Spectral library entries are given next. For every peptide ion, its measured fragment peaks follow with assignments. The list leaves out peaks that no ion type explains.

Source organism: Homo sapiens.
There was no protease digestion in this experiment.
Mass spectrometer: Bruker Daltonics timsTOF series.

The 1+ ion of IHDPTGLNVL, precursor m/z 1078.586
366.171|0.252[b3] 515.318|0.039[y5] 564.280|0.111[b5] 603.289|0.064[b6-H2O] 621.300|0.053[b6] 713.424|0.261[y7] 734.380|0.306[b7] 810.429|0.082[y8-H2O]
820.428|0.104[a8] 828.439|0.298[y8] 848.417|0.185[b8] 930.486|0.074[b9-NH3] 947.491|0.233[b9] 948.489|1.000[y9-NH3] 965.522|0.069[y9] 1061.591|0.129[precursor-NH3]
Confidence: 99%

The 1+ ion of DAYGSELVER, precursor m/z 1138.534
350.122|0.049[b3] 403.220|0.062[y3] 437.159|0.077[YGSE internal] 516.308|0.438[y4] 605.227|0.053[b6-H2O] 645.351|0.064[y5] 732.375|0.139[y6] 789.397|0.064[y7]
835.378|0.200[b8] 1023.500|1.000[y9] 1120.502|0.227[precursor-H2O] 1121.511|0.441[precursor-NH3]
Confidence: 99%

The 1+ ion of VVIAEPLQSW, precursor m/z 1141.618
339.197|0.104[PLQ internal] 383.249|0.035[b4] 402.176|0.025[y3-H2O] 413.235|0.031[VIAE internal] 420.181|0.042[y3] 426.227|0.113[PLQS internal] 484.309|0.029[a5] 512.305|0.146[b5]
533.261|0.025[y4] 609.354|0.066[b6] 612.318|0.064[y5-H2O] 613.293|0.129[y5-NH3] 630.320|1.000[y5] 694.445|0.015[a7] 722.435|0.133[b7] 741.350|0.020[y6-H2O]
759.364|0.172[y6] 812.384|0.048[y7-H2O] 830.400|0.064[y7] 833.456|0.013[b8-NH3] 850.501|0.217[b8] 919.522|0.017[b9-H2O] 920.504|0.081[b9-NH3] 937.526|0.194[b9]
943.473|0.065[y8] 1124.595|0.078[precursor-NH3]
Confidence: 99%

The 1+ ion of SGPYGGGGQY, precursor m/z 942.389
432.183|0.064[PYGGG internal] 444.189|0.099[b5-H2O] 462.186|0.067[b5] 481.198|0.134[y5] 501.202|0.151[b6-H2O] 519.215|0.219[b6] 520.212|0.074[b6 13C] 538.221|0.432[y6]
548.235|0.037[a7] 558.227|0.159[b7-H2O] 576.233|0.099[b7] 605.262|0.062[a8] 615.244|0.214[b8-H2O] 633.255|0.210[b8] 701.285|0.098[y7] 733.321|0.072[a9]
743.290|0.268[b9-H2O] 761.316|0.593[b9] 781.314|0.136[y8-NH3] 798.335|1.000[y8] 855.352|0.077[y9] 924.370|0.143[precursor-H2O] 925.371|0.479[precursor-NH3]
Confidence: 99%